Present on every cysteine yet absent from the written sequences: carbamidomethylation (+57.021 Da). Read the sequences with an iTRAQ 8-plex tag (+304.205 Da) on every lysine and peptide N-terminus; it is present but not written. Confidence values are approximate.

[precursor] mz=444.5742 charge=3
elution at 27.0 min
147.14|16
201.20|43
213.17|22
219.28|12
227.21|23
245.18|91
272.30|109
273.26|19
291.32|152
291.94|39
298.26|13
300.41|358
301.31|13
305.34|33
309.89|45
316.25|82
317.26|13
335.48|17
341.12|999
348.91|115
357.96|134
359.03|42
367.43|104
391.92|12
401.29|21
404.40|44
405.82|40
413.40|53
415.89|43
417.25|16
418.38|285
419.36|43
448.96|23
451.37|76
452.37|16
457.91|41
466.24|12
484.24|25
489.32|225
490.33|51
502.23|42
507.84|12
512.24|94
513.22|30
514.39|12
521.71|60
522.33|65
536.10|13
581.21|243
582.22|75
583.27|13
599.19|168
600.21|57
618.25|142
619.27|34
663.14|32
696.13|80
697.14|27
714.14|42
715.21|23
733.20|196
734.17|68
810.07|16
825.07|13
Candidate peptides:
1. LAEDPTEPR | high
Monoisotopic mass: 1330.7035 Da; Error: -2.1 ppm; Share of listed intensity explained: 52%; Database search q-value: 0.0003; From protein: ATP-sensitive inward rectifier potassium channel 11 (Kcnj11, P70673); Measured neutral mass: 1330.701 Da
Fragment annotation:
- 245.18: b2^2
- 272.30: y2
- 291.32: y5-H2O^2
- 300.41: y5^2
- 357.96: y6^2
- 367.43: b4^2
- 401.29: y3
- 415.89: b5^2
- 418.38: b1
- 419.36: b1 M+1
- 489.32: b2
- 490.33: b2 M+1
- 502.23: y4
- 581.21: y5-H2O
- 582.22: y5-H2O M+1
- 599.19: y5
- 618.25: b3
- 619.27: b3 M+1
- 714.14: y6
- 715.21: y6 M+1
- 733.20: b4
- 734.17: b4 M+1

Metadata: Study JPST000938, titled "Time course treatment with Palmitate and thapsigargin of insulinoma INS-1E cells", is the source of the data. The analysed material came from Rattus rattus. Experimental condition: material: INS-1E insulinoma cells; strain: INS-1E. The protein sample was treated with trypsin for digestion. Fragmentation was carried out by CID, with LTQ Orbitrap Velos as the instrument. Fragment m/z values are accurate only to about 0.5.